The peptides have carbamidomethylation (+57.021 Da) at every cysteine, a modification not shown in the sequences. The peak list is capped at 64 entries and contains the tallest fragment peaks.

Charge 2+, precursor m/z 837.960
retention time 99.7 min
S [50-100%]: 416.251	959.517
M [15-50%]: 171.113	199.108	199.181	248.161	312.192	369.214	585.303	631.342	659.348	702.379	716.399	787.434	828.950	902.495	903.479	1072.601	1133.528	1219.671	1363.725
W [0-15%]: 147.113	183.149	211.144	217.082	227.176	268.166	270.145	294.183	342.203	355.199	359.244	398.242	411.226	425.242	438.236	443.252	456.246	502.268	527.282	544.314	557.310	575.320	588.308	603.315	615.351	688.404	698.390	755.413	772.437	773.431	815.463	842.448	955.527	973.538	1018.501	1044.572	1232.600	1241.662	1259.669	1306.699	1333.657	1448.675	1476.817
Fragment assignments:
* 147.11 = y1
* 248.16 = y2
* 416.25 = y4
* 544.31 = y5
* 631.34 = y6
* 702.38 = y7
* 815.46 = y8
* 902.50 = y9
* 959.52 = y10
* 1072.60 = y11
* 1219.67 = y12
* 1306.70 = y13
* 1363.73 = y14
* 1476.82 = y15
* 787.43 = y16^2+
* 199.11 = b2
* 312.19 = b3
* 369.21 = b4
* 456.25 = b5
* 603.32 = b6
* 716.40 = b7
* 973.54 = b10
* 1044.57 = b11
* 1259.67 = b13
* 398.24 = y4-H2O
* 527.28 = y5-NH3
* 294.18 = b3-H2O
* 438.24 = b5-H2O
* 585.30 = b6-H2O
* 698.39 = b7-H2O
* 755.41 = b8-H2O
* 842.45 = b9-H2O
* 955.53 = b10-H2O
* 1241.66 = b13-H2O
* 171.11 = a2
* 575.32 = a6
* 688.40 = a7
* 828.95 = parent-H2O^2+
* 183.15 = internal PI-CO
* 211.14 = internal PI
* 268.17 = internal PIG
* 270.15 = internal PAT
* 355.20 = internal PIGS
* 502.27 = internal PIGSF
* 615.35 = internal PIGSFL
Peptide: TPIGSFLGSLASQPATK, confident, 99%
Modified residues: none; Monoisotopic mass: 1673.8988 Da; Intensity explained: 78%; Bond coverage: 15 of 16; From protein: Acetyl-CoA acetyltransferase, mitochondrial (Acat1, Q8QZT1); Protein positions: 47-63; Organism: Mus musculus
Likely also present: LLDTVDDMLANDIAR, 2+, precursor 837.92. Ions: b2 227.18, b3 342.20, y3 359.24, b4 443.25, y5 588.31, y6 659.35, y7 772.44, y8 903.48, y9 1018.50, y10 1133.53, y11 1232.60, y13 1448.68

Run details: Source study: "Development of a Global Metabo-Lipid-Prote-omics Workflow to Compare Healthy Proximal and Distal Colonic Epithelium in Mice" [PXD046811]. Source species: Mus musculus. Sample details: genotype: wild type; health: healthy. The proteins underwent trypsin digestion. Instrument = Q Exactive HF-X; fragmentation = HCD.